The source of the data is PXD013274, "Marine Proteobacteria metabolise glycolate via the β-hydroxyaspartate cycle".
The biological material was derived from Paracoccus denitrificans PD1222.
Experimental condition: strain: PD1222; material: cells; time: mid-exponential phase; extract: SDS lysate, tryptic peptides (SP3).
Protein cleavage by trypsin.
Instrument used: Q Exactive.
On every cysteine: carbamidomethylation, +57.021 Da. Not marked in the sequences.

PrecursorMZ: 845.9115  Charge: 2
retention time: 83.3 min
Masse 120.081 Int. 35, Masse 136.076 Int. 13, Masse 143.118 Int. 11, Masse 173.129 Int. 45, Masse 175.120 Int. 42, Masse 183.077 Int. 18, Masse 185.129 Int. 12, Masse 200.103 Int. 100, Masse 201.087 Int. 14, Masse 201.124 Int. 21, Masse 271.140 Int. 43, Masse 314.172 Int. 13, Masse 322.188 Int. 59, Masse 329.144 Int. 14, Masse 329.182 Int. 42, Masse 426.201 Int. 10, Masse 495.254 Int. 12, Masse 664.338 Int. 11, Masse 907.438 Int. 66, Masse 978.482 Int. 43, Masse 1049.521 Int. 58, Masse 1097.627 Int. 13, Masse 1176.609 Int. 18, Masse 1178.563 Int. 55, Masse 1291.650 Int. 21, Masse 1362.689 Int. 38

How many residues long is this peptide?
Peptide length = 15 residues.

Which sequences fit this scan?
AQAELEAAGWQVDFR
Match probability: 99%

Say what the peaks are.
175.120 is y1, 322.188 is y2, 664.338 is y5, 907.438 is y7, 978.482 is y8, 1049.521 is y9, 1178.563 is y10, 1291.650 is y11, 200.103 is b2, 271.140 is b3, 183.077 is b2-NH3, 495.254 is b5-H2O, 201.087 is AE internal, 314.172 is AEL internal, 329.144 is QAE internal, 120.081 is imm. F

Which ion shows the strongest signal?
m/z 200.103 is identified as b2, representing the first 2 residues (AQ), charge 1+.

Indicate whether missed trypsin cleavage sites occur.
The peptide contains none.

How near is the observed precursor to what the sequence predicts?
We calculate m/z 845.9128, so the error is -1.6 ppm.

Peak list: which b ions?
b2 and b3.